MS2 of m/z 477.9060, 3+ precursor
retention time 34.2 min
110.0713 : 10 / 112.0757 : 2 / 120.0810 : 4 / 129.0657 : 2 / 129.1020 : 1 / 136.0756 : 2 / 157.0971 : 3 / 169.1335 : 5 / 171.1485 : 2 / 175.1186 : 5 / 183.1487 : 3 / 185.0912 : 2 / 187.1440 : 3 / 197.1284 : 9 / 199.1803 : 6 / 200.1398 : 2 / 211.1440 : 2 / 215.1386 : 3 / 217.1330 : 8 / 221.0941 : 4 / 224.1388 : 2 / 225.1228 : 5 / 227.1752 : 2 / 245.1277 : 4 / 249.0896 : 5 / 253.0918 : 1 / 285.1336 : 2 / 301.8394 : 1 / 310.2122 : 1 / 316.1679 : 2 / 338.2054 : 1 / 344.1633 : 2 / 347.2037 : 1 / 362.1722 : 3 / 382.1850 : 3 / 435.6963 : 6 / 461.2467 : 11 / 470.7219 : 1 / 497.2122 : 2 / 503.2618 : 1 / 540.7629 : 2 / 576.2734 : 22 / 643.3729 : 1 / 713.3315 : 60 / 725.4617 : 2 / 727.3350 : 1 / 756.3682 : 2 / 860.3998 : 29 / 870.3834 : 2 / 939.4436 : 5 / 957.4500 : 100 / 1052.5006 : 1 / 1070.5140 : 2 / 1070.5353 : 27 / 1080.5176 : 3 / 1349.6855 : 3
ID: M(+15.99)TILPFHDNTAR (very high, 99%)
Chemical formula: C62H98N18O19S | Calculated monoisotopic mass: 1430.6976 Da | Explained intensity: 85% | Bond coverage: 9 of 11 | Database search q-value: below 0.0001 | From protein: diacylglycerol O-acyltransferase (SMACR_04324, A0A8S9A6D7) | Order taken from the database: M1-T2, T10-A11
Peak identities:
y1 +R: 175.1186
y3 +TA: 347.2037
y4 +N: 461.2467
y5 +D: 576.2734
y6 +H: 713.3315
y7 +F: 860.3998
y8 +P: 957.4500
y9 +L: 1070.5353
b2 +M(+15.99)T: 249.0896
b3 +I: 362.1722
y8-H2O: 939.4436
b2-CH4SO: 185.0912
b3-H2O: 344.1633
a2: 221.0941
int. LP-CO: 183.1487
int. TI-CO: 187.1440
int. TI-H2O: 197.1284
int. IL-CO: 199.1803
int. LP: 211.1440
int. TI: 215.1386
int. PF-CO: 217.1330
int. IL: 227.1752
int. PF: 245.1277
int. HD: 253.0918
int. FH: 285.1336
int. PFH: 382.1850
int. PFHD: 497.2122
H immonium: 110.0713
F immonium: 120.0810

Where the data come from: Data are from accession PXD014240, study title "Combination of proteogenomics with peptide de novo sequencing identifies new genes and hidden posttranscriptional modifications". The sample comes from Sordaria macrospora. Sample details: strain: R19027 (wild type); genotype: wild type; genome: PRJNA391581; material: mycelium; time: 7 days; medium: BMM liquid medium; method: trypsin digestion, pH 8. Protease for the digest: trypsin.